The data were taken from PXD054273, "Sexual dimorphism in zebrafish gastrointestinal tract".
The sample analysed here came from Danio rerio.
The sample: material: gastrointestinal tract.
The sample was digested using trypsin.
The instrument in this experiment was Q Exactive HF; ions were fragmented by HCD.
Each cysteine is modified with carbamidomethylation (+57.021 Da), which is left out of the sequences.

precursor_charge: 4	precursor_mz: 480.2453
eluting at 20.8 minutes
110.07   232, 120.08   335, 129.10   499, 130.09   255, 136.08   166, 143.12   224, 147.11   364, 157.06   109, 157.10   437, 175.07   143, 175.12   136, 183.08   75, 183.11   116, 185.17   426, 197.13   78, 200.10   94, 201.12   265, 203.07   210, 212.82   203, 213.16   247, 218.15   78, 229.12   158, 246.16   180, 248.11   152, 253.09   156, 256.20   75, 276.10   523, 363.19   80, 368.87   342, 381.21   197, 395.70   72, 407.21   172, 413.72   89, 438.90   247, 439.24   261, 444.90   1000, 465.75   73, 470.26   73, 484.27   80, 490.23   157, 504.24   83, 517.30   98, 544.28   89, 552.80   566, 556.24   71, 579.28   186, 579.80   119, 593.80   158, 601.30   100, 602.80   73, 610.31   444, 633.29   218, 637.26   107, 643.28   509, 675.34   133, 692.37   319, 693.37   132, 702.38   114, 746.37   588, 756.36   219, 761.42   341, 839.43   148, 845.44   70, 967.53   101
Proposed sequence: KLM(ox)HQTALLGTAM(ox)EDAR [good]
Chemical formula: C79H136N24O27S2
Calculated monoisotopic mass: 1916.9448 Da
Matched intensity: 9%
Cleavages seen: 6 of 16
From protein: thioredoxin-disulfide reductase (NADPH) (txnrd3, A0A8M1PCD1)
Location: 171-187
Taxon: Danio rerio
Neutral mass: 1916.952 Da
Stretches of unproven order: K1-A7, L9-A12, E14-D15
Annotation:
m/z 110.07: immonium H
m/z 175.12: y1
m/z 246.16: y2
m/z 413.72: b7^2+
m/z 470.26: b8^2+
m/z 490.23: y4
m/z 637.26: y5
m/z 756.36: y14-18^2+